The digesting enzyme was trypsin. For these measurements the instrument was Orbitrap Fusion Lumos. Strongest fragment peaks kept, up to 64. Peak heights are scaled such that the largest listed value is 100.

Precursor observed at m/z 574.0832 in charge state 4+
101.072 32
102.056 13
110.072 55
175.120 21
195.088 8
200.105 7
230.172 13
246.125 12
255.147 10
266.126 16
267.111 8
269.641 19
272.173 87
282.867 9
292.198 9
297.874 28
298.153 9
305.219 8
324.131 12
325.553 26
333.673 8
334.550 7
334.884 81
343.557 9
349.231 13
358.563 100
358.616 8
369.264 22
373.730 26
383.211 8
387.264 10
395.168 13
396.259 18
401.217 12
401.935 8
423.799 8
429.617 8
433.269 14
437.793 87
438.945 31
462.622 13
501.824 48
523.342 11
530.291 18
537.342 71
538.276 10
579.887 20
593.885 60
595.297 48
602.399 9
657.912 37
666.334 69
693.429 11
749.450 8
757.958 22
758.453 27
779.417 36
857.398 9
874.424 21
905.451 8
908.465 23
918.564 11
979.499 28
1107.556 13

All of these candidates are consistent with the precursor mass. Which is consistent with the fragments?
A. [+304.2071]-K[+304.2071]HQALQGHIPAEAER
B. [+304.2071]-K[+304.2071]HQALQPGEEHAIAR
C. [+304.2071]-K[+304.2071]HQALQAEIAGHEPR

C, i.e. [+304.2071]-K[+304.2071]HQALQAEIAGHEPR. b and y ion matches: 14 for A, 14 for B and 27 for C.

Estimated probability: 0.99
Peak identities: {"b4(3+)": 358.56, "y2": 272.17, "b2(2+)": 437.79, "b3(3+)": 334.88, "b4(2+)": 537.34, "y6": 666.33, "b5(2+)": 593.89, "immonium H": 110.07, "y5": 595.30, "b3(2+)": 501.82, "b6(2+)": 657.91, "y7": 779.42, "immonium Q": 101.07, "b6(3+)": 438.95, "y9": 979.50, "y8": 908.47, "b8(2+)": 757.96, "b1(2+)": 369.26, "y1": 175.12, "y4(2+)": 269.64, "b5(3+)": 396.26, "HQ internal": 266.13, "immonium E": 102.06, "b7(3+)": 462.62, "y10": 1107.56, "AGHE internal": 395.17, "GHE internal": 324.13, "y3": 401.22, "b7(2+)": 693.43, "y2-NH3": 255.15, "y4": 538.28, "b2(3+)": 292.20, "y5(2+)": 298.15, "HE internal": 267.11, "GH internal": 195.09, "y6(2+)": 333.67, "QA internal": 200.11}